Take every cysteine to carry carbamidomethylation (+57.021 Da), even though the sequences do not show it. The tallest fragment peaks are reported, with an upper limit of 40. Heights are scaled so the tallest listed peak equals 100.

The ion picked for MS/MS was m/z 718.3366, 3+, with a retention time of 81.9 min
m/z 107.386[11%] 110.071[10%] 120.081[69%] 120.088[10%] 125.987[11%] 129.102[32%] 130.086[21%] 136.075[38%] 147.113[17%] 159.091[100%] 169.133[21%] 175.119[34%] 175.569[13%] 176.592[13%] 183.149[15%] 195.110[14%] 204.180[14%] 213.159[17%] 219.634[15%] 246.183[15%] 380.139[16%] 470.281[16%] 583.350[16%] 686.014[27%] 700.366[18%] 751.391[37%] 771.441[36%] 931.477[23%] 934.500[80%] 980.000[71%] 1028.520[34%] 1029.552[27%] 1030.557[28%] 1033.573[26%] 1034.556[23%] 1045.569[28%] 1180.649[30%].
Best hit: GGAWDEDNGAFVYSTLSHVK [very likely]
Molecular formula: C96H137N25O32
Calculated mass: 2151.9861 Da
Precursor error: +0.8 ppm
Backbone bonds with an ion: 8 of 19
Protein: Coatomer protein complex, subunit alpha, putative (TGME49_240650, A0A125YGM1)
Matched peaks:
147.113,y(1)
246.183,y(2)
470.281,y(4)
583.350,y(5)
771.441,y(7)
934.500,y(8)
1033.573,y(9)
1180.649,y(10)
129.102,y(1)-H2O
130.086,y(1)-NH3
110.071,imm H
120.081,imm F
136.075,imm Y
159.091,imm W

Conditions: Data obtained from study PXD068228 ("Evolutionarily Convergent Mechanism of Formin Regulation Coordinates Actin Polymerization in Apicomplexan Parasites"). Sample organism: Toxoplasma gondii ME49. Bead-bound proteins boiled in reducing buffer, partly separated on 12% Bis-Tris gel, Coomassie-stained, excised, reduced, alkylated, trypsin-digested in gel; 2 h C18 nanoLC on Orbitrap Eclipse, data-dependent HCD MS2. Sample details: strain: ME49; extract: in-gel tryptic digest. The proteins were cleaved with trypsin. MS/MS acquired on Orbitrap Eclipse.